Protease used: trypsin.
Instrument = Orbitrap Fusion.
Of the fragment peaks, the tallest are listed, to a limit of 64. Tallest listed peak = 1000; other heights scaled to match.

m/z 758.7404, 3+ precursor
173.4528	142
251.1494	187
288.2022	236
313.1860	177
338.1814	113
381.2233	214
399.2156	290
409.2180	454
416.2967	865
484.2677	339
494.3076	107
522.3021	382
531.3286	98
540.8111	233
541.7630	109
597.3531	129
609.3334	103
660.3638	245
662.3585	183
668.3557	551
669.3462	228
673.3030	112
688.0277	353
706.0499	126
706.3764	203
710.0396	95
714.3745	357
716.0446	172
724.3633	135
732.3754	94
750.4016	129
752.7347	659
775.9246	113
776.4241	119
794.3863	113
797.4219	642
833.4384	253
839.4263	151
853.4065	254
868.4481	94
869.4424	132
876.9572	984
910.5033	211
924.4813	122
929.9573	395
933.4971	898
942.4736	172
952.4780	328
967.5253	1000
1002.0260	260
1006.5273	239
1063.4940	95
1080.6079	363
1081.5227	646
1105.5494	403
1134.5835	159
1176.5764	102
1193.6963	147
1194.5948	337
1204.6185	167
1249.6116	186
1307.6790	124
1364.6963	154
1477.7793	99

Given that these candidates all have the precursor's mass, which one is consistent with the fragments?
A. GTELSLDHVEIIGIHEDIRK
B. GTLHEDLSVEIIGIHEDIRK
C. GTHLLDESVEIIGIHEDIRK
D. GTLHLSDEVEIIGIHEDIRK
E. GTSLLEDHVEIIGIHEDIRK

Option D. How many b and y ions match? 20 for A, 23 for B, 24 for C, 29 for D and 20 for E.

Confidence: very high, 99%
Annotation: 967.53 [y8+], 876.96 [y15++], 933.50 [y16++], 416.30 [y3+], 752.73 [precursor-H2O+++], 1081.52 [b10+], 797.42 [y6+], 668.36 [y17+++], 409.22 [b4+], 929.96 [b17++], 522.30 [b5+], 1080.61 [y9+], 484.27 [y8++], 1194.59 [b11+], 952.48 [b9+], 399.22 [y6++], 1002.03 [y17++], 853.41 [b8+], 833.44 [y14++], 660.36 [y5+], 540.81 [y9++], 381.22 [a4+], 910.50 [y7+], 251.15 [internal LH], 1364.70 [b13+], 1193.70 [y10+], 724.36 [b7+], 597.35 [y10++], 706.05 [y18+++], 1307.68 [b12+], 924.48 [y16-H2O++], 776.42 [y13++ iso1], 775.92 [y13++], 338.18 [internal HLS], 494.31 [a5+], 609.33 [b6+], 1176.58 [b11-H2O+], 1477.78 [b14+], 531.33 [y4+], 1063.49 [b10-H2O+], 868.45 [y15-NH3++]